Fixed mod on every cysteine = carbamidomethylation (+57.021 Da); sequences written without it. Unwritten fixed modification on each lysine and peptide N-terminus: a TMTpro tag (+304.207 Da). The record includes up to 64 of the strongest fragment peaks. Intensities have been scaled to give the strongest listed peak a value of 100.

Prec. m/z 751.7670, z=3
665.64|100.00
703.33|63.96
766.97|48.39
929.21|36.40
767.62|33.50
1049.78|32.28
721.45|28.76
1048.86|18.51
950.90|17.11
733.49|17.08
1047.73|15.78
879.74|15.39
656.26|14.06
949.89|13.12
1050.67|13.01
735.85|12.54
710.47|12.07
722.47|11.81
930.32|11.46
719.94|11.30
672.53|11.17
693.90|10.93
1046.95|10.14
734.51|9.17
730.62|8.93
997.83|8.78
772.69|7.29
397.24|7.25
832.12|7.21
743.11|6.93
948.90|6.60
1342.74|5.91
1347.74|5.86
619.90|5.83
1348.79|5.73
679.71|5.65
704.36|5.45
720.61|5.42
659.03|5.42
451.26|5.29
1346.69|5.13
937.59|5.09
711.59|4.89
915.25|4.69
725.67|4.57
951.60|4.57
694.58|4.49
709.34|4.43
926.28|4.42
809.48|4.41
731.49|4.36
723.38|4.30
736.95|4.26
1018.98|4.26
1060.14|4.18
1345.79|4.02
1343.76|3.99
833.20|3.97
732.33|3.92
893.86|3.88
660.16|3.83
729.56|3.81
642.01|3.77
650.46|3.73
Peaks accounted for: y3 = 397.24, y6 = 721.45, y8²⁺ = 659.03, y10²⁺ = 772.69, b3 = 710.47, b4 = 809.48, b5 = 937.59, b7²⁺ = 766.97, b9²⁺ = 879.74, b10²⁺ = 929.21, b11²⁺ = 997.83, b11³⁺ = 665.64, b12³⁺ = 703.33, b3 M+1 = 711.59, y6 M+1 = 722.47
Possible identities:
1) YLEVQYKPQVHIQ - very high, 99%
Modified residues: only the fixed ones | Monoisotopic mass: 2252.2814 Da | Intensity explained: 46% | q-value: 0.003 | Protein match: Cell adhesion molecule 1 (CADM1, Q9BY67) | Species: Homo sapiens | Observed mass: 2252.279 Da | Cleavage: one end was not made by the enzyme | Residues the ladder does not order: Y1-E3, Y6-K7, P8-Q9

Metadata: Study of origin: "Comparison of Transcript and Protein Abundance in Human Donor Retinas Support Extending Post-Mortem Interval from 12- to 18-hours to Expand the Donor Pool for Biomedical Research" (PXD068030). The biological source of the sample is Homo sapiens. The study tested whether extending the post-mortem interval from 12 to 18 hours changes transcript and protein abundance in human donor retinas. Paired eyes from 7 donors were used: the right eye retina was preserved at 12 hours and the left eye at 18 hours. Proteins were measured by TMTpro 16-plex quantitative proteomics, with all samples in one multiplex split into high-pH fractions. The sample: material: retina (macular punch inferior to fovea); mixed in multiplex: post-mortem interval 12 h and 18 h, 7 donors; fraction: high pH fraction 31% acetonitrile. The enzyme used for digestion was trypsin. Tandem mass spectra were obtained on Orbitrap Eclipse by means of CID fragmentation. Fragment m/z values are accurate only to about 0.5.